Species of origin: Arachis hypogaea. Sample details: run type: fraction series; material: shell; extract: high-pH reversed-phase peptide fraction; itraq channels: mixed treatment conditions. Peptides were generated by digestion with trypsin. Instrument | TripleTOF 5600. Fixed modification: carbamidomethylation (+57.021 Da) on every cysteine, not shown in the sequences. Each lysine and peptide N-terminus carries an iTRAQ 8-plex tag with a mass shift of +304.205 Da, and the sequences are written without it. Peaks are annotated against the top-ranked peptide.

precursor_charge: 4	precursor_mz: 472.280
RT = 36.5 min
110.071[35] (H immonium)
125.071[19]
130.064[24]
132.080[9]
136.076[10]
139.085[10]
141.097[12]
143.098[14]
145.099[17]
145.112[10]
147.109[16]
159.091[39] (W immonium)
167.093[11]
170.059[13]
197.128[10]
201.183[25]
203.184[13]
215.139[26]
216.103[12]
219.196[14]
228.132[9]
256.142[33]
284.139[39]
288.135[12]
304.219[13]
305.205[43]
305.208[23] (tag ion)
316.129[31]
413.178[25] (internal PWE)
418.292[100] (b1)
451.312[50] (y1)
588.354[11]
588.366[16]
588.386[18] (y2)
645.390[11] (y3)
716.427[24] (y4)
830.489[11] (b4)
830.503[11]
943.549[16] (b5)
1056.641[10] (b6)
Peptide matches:
#1 IPWEILNAGHK, probability 99%
PTMs: only the fixed ones | Calculated mass: 1885.1035 Da | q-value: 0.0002 | Neutral mass: 1885.091 Da | Residues the ladder does not order: P2-E4